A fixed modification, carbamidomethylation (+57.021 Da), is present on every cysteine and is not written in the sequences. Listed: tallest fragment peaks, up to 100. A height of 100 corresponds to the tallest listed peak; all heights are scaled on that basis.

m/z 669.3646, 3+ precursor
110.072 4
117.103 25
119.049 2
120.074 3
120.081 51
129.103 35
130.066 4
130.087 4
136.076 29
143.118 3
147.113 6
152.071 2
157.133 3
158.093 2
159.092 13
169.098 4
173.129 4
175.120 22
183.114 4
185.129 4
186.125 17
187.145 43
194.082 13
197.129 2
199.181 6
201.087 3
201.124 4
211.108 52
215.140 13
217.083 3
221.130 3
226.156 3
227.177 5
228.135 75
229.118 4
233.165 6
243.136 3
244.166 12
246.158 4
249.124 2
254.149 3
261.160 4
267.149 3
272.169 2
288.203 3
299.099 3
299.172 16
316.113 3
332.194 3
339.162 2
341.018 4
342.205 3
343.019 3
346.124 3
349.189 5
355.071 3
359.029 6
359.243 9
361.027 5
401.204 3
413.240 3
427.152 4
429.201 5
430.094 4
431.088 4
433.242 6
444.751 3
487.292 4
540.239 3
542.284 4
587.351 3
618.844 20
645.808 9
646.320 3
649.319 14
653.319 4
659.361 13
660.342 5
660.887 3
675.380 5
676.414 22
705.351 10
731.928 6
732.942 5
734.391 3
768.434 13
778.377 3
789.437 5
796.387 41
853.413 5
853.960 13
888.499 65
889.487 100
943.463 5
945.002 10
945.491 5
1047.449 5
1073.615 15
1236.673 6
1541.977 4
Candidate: VQAEDLLYGKPDGAFLIR as its M+1 isotope
Certainty: fairly high
PTMs: none | Molecular formula: C92H145N23O27 | Share of listed intensity explained: 56% | Protein's organism: Homo sapiens | Observed mass: 2005.072 Da (M+1 peak) | Residues the ladder does not order: V1-Q2, G9-K10, P11-D12, G13-L16
Ion assignments: 120.081: F immonium | 136.076: Y immonium | 158.093: y1-NH3 | 175.120: y1 | 186.125: int GK | 199.181: int LL-CO | 201.087: int AE | 201.124: int DL-CO | 211.108: b2-NH3 | 226.156: int KP | 227.177: int LL | 228.135: b2 | 229.118: int DL | 233.165: int FL-CO | 261.160: int FL | 288.203: y2 | 299.172: b3 | 316.113: int AED | 342.205: int DLL | 349.189: int YGK | 429.201: int AEDL | 444.751: y8^2 | 618.844: y11^2 | 675.380: y12^2 | 676.414: y6 | 731.928: y13^2 | 789.437: y14^2 | 853.960: y15^2 | 888.499: y8 | 889.487: y16^2 | 945.002: y17-NH3^2 | 1073.615: y10 | 1236.673: y11

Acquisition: The sample material stems from Homo sapiens. The sample was digested using trypsin. MS2 fragmentation method: HCD.